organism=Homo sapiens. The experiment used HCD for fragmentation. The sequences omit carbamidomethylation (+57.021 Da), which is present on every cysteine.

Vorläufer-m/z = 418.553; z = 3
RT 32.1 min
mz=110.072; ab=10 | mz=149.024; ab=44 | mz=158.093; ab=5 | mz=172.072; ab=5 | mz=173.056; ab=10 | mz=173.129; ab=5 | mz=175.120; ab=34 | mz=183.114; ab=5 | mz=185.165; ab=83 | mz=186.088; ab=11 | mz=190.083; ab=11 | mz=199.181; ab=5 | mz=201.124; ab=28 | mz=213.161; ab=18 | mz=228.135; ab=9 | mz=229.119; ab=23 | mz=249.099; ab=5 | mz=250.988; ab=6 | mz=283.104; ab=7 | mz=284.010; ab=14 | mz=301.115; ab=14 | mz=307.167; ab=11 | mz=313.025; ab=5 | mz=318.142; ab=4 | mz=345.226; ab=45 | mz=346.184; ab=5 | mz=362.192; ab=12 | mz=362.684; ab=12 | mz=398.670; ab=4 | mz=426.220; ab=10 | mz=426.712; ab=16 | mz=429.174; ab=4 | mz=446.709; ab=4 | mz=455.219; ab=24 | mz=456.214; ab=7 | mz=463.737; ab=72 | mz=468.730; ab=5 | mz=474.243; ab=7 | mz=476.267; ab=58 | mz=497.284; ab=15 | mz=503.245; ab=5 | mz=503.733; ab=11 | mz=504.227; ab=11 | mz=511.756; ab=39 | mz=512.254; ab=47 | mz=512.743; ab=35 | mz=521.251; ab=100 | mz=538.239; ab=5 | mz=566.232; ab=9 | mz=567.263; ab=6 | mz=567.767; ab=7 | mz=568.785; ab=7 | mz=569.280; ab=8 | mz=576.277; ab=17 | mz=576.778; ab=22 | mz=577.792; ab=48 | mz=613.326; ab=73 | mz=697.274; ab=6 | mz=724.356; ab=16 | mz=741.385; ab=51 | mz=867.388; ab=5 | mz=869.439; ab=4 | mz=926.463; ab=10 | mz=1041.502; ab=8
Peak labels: 175.120 = y1 | 345.226 = y3 | 476.267 = y4 | 613.326 = y5 | 307.167 = y5++ | 741.385 = y6 | 869.439 = y7 | 926.463 = y8 | 463.737 = y8++ | 1041.502 = y9 | 521.251 = y9++ | 577.792 = y10++ | 213.161 = b2 | 455.219 = b8++ | 158.093 = y1-NH3 | 724.356 = y6-NH3 | 362.684 = y6-NH3++ | 426.712 = y7-NH3++ | 568.785 = y10-H2O++ | 569.280 = y10-NH3++ | 446.709 = b8-NH3++ | 185.165 = a2 | 173.056 = internal DG | 186.088 = internal GQ | 201.124 = internal LD-CO | 229.119 = internal LD | 301.115 = internal DGQ | 429.174 = internal DGQQ | 110.072 = imm(H)
Best candidate: VLDGQQHMGIR, probability 99%
PTMs: none; Formula: C52H88N18O16S; Calculated mass: 1252.6346 Da; Backbone bonds with an ion: 9 of 10; Taxon: Homo sapiens; Order not fixed by the main ion series: G9-I10